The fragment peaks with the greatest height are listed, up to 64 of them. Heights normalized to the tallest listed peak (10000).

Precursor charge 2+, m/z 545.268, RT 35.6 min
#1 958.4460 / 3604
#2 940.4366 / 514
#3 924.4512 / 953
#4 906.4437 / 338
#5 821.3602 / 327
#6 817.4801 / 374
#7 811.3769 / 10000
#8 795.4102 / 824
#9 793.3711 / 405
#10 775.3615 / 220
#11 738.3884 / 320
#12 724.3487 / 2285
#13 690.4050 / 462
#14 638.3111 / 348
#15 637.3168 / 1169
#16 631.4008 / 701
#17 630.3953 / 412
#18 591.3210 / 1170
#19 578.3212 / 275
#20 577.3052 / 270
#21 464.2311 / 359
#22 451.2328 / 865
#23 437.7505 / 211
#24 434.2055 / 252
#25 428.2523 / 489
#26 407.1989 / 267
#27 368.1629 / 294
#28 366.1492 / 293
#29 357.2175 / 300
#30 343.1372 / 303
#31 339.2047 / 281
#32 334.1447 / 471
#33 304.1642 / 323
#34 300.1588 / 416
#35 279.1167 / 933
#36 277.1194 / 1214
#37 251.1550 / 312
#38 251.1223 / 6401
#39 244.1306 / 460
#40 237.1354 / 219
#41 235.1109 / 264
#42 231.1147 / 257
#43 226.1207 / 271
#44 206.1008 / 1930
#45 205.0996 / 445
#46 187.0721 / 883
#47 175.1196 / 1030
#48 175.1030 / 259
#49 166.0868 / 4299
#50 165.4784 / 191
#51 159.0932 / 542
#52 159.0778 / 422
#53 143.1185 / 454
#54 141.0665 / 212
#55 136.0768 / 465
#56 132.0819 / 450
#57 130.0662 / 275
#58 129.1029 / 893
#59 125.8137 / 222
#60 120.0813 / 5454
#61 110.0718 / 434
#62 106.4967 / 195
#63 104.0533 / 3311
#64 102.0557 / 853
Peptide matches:
1. KDLAYFGEF | 99%
Molecular formula: C53H72N10O15 | Intensity explained: 30% | Backbone bonds with an ion: 7 of 8 | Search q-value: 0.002 | Precursor neutral mass: 1088.521 Da
Ion assignments: 102.0557 imm. E, 120.0813 imm. F, 136.0768 imm. Y, 166.0868 y1+, 226.1207 b2-H2O+, 244.1306 b2+, 277.1194 y2-H2O+, 300.1588 int DLA, 334.1447 y3-H2O+, 339.2047 b3-H2O+, 357.2175 b3+, 368.1629 int YFG, 428.2523 b4+, 591.3210 b5+, 738.3884 b6+, 795.4102 b7+, 906.4437 b8-H2O+, 924.4512 b8+

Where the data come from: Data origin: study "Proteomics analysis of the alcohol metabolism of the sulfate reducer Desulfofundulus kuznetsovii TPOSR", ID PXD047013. The sample originates from Desulfofundulus sp. TPOSR. Experimental condition: strain: TPOSR (DSM 110707); genome: GCF_011393055.1; material: cells; treatment: lactate (20 mM) as electron donor; time: mid-exponential phase. The proteins had been digested by trypsin. MS/MS on Orbitrap Exploris 480, fragmentation by HCD.